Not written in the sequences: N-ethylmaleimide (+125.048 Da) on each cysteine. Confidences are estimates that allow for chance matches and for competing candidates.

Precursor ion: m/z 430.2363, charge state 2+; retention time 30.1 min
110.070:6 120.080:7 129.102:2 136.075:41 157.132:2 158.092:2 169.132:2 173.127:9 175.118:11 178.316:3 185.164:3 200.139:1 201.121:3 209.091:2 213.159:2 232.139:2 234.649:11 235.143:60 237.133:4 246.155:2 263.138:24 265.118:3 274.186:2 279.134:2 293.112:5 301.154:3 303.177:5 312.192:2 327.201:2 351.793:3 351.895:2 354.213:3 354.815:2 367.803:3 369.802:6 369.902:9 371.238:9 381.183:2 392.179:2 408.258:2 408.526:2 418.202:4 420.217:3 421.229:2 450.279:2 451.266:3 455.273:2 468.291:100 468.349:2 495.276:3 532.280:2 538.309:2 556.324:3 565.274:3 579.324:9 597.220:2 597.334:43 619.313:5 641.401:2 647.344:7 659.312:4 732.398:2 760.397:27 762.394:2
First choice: VYEPPVR
ID confidence: 99%
Chemical formula: C40H62N10O11
Mass error: -2.2 ppm
Explained intensity: 72%
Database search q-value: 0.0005
Measured neutral mass: 858.458 Da
Order not shown by the fragments: none
Interpreted peaks: 136.075 immonium Y; 158.092 y1-NH3; 175.118 y1; 234.649 y4²⁺; 235.143 a2; 263.138 b2; 265.118 internal YE-CO; 274.186 y2; 293.112 internal YE; 354.213 y3-NH3; 371.238 y3; 392.179 b3; 421.229 p-H2O²⁺; 450.279 y4-H2O; 451.266 y4-NH3; 468.291 y4; 579.324 y5-H2O; 597.334 y5; 760.397 y6

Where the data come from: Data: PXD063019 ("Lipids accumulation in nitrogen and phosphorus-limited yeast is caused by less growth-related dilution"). Species in the dataset: Yarrowia lipolytica and Rhodotorula toruloides. Sample details: strain: IFO0880; material: cells; method: label-free data-dependent acquisition, Orbitrap Fusion Lumos. Digestion protease: trypsin. Peptide fragmentation: HCD.